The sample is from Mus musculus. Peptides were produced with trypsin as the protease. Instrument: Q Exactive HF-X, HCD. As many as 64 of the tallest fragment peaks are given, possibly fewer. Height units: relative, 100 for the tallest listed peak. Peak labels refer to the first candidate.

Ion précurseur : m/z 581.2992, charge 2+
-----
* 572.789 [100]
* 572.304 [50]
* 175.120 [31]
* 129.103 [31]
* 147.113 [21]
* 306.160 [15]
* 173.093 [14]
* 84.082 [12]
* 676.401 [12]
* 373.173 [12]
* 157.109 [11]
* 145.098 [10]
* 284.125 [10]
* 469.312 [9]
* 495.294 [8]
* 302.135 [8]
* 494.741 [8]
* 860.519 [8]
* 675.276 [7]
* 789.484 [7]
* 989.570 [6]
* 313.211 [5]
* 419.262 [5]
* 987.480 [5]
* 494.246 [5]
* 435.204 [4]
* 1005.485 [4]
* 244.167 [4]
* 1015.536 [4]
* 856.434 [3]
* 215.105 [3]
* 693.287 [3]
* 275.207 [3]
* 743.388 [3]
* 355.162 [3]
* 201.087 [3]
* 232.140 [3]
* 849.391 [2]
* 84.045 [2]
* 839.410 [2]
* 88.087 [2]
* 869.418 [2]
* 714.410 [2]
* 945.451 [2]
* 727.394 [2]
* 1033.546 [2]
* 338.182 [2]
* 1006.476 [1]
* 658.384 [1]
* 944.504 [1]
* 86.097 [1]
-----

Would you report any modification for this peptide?
No, nothing to report.

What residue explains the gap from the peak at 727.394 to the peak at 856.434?
It works out to 129.040, which fits glutamate (E) (residue mass 129.043).

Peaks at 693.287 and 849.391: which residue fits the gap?
The gap is 156.104, which matches arginine (R), residue mass 156.101.

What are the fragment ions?
precursor-NH3 2+: 572.789
y1: 175.120
y2: 306.160
y1-H2O: 157.109
b3: 469.312
y7-NH3 2+: 494.741
y5-H2O: 675.276
b2: 313.211
b7: 987.480
b7 2+: 494.246
y3: 435.204
y7: 1005.485
b6: 856.434
y5: 693.287
y6: 849.391
imm E-H2O: 84.045
b6-NH3: 839.410
b5: 727.394

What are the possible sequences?
RRREEEMR
Certainty: confident, 99%
Another precursor seems to contribute: ATEAIKESGKK (2+, m/z 581.33): y1 147.113, b2 173.093, y2 275.207, b3 302.135, b4 373.173, y4 419.262, y6 676.401, y7 789.484, y8 860.519, y9 989.570